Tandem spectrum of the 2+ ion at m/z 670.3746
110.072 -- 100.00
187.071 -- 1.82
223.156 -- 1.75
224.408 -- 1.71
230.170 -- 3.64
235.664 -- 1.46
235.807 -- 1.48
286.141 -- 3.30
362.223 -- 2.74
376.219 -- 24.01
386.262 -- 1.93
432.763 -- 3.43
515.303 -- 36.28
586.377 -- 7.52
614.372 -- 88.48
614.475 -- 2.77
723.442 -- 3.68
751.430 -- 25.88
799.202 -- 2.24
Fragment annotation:
- imm. H, 110.072
- internal-AD, 187.071
- tag ion, 230.170
- internal-VAD, 286.141
- b5^2, 376.219
- b2, 386.262
- b6^2, 432.763
- b3, 515.303
- a4, 586.377
- b4, 614.372
- b5, 751.430
Leading candidate: (+229.16)-GVEVHIVADAT (confidence 98%)
Modifications: a TMT 6/10/11-plex tag on the N-terminus
Molecular formula: C56[13C]4H99N14[15N]O19
Calculated monoisotopic mass: 1338.7346 Da
Error: +0.0 ppm
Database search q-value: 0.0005
Protein: Isochorismatase domain-containing protein 1 (ISOC1, Q96CN7)
Location: 227-237
Species: Homo sapiens
Observed mass: 1338.735 Da
Specificity: one end was not made by the enzyme

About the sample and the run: The biological source of the sample is Homo sapiens. The sample: material: lysate mix of HEK293, K-562, HepG2 cells and placenta; method: kinobeads pull-down, TMT labelled. Digest: trypsin.